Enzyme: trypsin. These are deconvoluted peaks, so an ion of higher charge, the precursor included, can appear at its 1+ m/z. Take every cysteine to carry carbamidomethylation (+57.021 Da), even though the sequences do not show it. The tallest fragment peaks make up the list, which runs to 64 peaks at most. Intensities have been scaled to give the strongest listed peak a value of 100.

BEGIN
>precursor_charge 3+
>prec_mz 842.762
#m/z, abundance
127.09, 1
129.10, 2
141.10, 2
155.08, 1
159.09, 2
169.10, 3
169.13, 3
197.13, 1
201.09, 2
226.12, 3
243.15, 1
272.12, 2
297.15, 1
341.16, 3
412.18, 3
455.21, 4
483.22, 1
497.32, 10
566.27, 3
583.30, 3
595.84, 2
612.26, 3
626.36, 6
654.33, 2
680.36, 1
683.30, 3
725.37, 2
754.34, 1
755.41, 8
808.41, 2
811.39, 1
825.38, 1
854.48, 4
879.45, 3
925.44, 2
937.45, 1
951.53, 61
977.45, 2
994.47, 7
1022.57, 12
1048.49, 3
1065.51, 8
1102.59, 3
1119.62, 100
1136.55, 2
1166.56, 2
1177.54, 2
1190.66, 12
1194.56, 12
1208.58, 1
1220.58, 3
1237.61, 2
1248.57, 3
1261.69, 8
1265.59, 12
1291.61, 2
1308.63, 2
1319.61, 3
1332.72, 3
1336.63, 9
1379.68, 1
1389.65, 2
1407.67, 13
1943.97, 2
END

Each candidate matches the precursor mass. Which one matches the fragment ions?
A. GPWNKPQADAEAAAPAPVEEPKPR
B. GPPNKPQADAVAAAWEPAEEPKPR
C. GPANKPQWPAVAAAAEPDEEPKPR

The answer is A. Series b and y, matched ions: 25 for A, 4 for B and 7 for C.

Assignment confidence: very strong
Ions assigned: 127.09 [a2] | 141.10 [internal AP-CO] | 155.08 [b2] | 159.09 [Imm-W] | 169.10 [internal AP] | 169.13 [internal PV-CO] | 197.13 [internal PV] | 201.09 [internal AE] | 226.12 [internal PQ] | 243.15 [internal NK] | 272.12 [internal AEA] | 297.15 [internal PQA] | 341.16 [b3] | 412.18 [internal PQAD] | 455.21 [b4] | 483.22 [internal PQADA] | 497.32 [y4] | 566.27 [b5-NH3] | 583.30 [b5] | 595.84 [y11++] | 612.26 [internal PQADAE] | 626.36 [y5] | 680.36 [b6] | 755.41 [y6] | 808.41 [b7] | 854.48 [y7] | 879.45 [b8] | 951.53 [y8] | 977.45 [b9-NH3] | 994.47 [b9] | 1022.57 [y9] | 1048.49 [b10-NH3] | 1065.51 [b10] | 1102.59 [y10-NH3] | 1119.62 [y10] | 1166.56 [a11] | 1177.54 [b11-NH3] | 1190.66 [y11] | 1194.56 [b11] | 1237.61 [a12] | 1248.57 [b12-NH3] | 1261.69 [y12] | 1265.59 [b12] | 1308.63 [a13] | 1319.61 [b13-NH3] | 1332.72 [y13] | 1336.63 [b13] | 1379.68 [a14] | 1389.65 [b14-H2O] | 1407.67 [b14] | 1943.97 [y19]